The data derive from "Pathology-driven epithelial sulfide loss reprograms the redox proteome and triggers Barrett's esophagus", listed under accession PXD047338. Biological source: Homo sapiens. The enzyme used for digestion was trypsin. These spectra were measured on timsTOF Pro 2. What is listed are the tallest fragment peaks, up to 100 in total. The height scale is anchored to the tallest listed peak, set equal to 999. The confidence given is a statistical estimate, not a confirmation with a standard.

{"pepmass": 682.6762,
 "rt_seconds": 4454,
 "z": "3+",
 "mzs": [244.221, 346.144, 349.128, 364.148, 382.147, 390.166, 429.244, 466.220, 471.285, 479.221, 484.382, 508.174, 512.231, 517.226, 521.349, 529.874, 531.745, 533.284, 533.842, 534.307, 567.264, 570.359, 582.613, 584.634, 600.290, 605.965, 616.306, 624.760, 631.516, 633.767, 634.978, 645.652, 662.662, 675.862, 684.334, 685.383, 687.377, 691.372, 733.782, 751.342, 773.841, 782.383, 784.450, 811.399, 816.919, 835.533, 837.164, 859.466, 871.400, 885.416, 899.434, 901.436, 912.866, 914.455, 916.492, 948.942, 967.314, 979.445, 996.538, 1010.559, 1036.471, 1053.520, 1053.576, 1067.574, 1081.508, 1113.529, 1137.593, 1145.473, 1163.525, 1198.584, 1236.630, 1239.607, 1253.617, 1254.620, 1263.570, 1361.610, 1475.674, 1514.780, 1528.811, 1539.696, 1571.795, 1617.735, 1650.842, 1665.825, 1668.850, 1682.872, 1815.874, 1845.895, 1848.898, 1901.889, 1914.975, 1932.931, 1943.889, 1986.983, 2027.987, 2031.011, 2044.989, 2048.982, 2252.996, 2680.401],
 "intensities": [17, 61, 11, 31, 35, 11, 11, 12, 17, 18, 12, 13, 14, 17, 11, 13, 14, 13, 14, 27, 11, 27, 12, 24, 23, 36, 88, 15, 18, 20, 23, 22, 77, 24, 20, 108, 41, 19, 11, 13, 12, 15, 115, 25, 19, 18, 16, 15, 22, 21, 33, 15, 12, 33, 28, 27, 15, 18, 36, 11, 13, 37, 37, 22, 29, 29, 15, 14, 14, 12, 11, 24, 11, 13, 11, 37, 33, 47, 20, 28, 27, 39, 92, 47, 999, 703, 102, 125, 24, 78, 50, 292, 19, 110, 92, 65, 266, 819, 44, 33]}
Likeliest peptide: ISM[+31.9898]PGFKGEGPEVDVNLPK
P(correct): 0.90
Alternatives: nothing close
Chemical formula: C90H144N22O30S | Mass error: -3.5 ppm | Matched intensity: 31% | Cleavages seen: 13 of 18 | Taxon: Homo sapiens | Residues whose order the peaks leave open: P4-G5, G8-E9, N16-K19
Assignments: 346.144 is b3-H2O, 364.148 is b3, 471.285 is y4, 567.264 is b11++, 570.359 is y5, 616.306 is internal-PGFKGE, 685.383 is y6, 691.372 is y13++, 784.450 is y7, 914.455 is y17-H2O++, 979.445 is b9, 1010.559 is y9, 1036.471 is b10, 1067.574 is y10, 1236.630 is y12-NH3, 1253.617 is y12, 1254.620 is y12 isotope, 1361.610 is b13, 1528.811 is y14, 1665.825 is y16-NH3, 1682.872 is y16, 1845.895 is y17, 1932.931 is y18